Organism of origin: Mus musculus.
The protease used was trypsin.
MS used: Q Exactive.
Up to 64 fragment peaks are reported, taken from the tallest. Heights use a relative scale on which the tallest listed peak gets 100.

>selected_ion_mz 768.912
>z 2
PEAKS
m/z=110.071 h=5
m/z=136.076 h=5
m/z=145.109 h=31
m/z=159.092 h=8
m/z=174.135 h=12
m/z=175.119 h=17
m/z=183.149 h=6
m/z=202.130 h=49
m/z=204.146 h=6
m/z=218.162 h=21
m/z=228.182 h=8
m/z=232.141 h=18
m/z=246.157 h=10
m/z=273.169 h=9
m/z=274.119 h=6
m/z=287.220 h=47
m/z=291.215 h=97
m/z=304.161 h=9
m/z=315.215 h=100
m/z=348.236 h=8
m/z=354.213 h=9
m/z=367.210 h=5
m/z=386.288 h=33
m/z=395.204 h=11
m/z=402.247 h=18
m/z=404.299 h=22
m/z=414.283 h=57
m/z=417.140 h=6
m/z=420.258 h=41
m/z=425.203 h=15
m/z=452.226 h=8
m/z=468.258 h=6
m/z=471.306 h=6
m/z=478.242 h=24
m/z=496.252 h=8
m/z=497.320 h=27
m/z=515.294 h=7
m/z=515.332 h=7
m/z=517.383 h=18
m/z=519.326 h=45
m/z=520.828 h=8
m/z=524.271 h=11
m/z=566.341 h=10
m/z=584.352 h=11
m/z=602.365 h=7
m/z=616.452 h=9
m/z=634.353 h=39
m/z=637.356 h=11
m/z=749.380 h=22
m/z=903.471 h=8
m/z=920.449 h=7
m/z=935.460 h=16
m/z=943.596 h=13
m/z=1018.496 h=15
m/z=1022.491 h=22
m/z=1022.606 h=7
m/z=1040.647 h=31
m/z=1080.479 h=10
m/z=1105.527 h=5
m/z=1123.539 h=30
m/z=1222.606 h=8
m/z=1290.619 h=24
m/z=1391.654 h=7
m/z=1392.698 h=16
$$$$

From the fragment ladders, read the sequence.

The neutral mass calculated from the precursor m/z 768.912 and charge 2+ is 1535.809 Da.

In the y series, reading runs from the C-terminus and begins at water plus a proton (19.018):
y1 291.215: +272.197 = K(+144.10)
y2 420.258: +129.043 = E
y3 519.326: +99.068 = V
y4 634.353: +115.027 = D
y5 749.380: +115.027 = D
y6 935.460: +186.080 = W
y7 1022.491: +87.031 = S
y8 1123.539: +101.048 = T
y9 1222.606: +99.067 = V
From the last y ion to the whole peptide (MH+): 314.21 = a gap consistent with A + V, or G + L/I, after taking off the terminal +144.10

b ions: N-terminus first, starting mass one proton (1.007):
b1 202.130: +201.123 = G with the terminal +144.10
b2 315.215: +113.085 = L/I
b3 414.283: +99.068 = V
b4 515.332: +101.049 = T
b5 602.365: +87.033 = S
b7 903.471: +301.106 = a gap consistent with D + W
b8 1018.496: +115.025 = D
From the final b ion to the whole peptide (MH+ minus water): 500.31 = residues not identified by this step

(itraq4)-GLVTSWDDVEK(itraq4), calculated mass 1535.808 Da, is the peptide that was matched. The ladders do not distinguish L from I.

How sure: very high, 99%
Fragment ions: 291.22 (y1); 420.26 (y2); 519.33 (y3); 634.35 (y4); 749.38 (y5); 935.46 (y6); 1022.49 (y7); 1123.54 (y8); 1222.61 (y9); 202.13 (b1); 315.22 (b2); 414.28 (b3); 515.33 (b4); 602.37 (b5); 903.47 (b7); 1018.50 (b8); 402.25 (y2-H2O); 1105.53 (y8-H2O); 497.32 (b4-H2O); 584.35 (b5-H2O); 174.14 (a1); 287.22 (a2); 386.29 (a3); 274.12 (internal SW); 417.14 (internal WDD); 159.09 (imm(W)); 145.11 (tag ion)